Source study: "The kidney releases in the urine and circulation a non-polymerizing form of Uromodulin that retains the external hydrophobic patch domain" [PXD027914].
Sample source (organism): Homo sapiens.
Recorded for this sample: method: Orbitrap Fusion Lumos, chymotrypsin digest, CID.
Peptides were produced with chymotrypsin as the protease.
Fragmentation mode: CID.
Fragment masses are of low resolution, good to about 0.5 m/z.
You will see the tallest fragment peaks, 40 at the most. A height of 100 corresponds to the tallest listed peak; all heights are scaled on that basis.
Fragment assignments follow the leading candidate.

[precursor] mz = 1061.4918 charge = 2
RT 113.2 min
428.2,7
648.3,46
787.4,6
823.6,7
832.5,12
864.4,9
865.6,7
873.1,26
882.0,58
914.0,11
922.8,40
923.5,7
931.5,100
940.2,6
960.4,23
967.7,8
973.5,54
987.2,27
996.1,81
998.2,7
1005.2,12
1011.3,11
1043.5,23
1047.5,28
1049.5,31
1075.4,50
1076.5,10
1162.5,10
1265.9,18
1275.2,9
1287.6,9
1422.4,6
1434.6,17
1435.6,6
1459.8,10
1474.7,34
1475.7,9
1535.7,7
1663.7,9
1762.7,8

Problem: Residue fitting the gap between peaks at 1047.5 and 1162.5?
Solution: The spacing comes out at 115.0. That corresponds to aspartate (D), residue mass 115.0.

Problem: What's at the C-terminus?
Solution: That is leucine or isoleucine (L/I).

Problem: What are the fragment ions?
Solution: 1047.5 -> y9, 1162.5 -> y10 +D, 1474.7 -> y13 +PSQ, 648.3 -> b5, 832.5 -> b7 +PS, 960.4 -> b8 +Q, 1075.4 -> b9 +D, 1287.6 -> b11 +PD, 1434.6 -> b12 +F, 1535.7 -> b13 +T, 1663.7 -> b14 +Q, 1762.7 -> b15 +V, 882.0 -> b15(2+), 931.5 -> b16(2+) +V, 996.1 -> b17(2+) +E, 1076.5 -> b9+i, 1435.6 -> b12+i, 1475.7 -> y13+i

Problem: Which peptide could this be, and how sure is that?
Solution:
  RDFNDPSQDPDFTQVVEL [confident]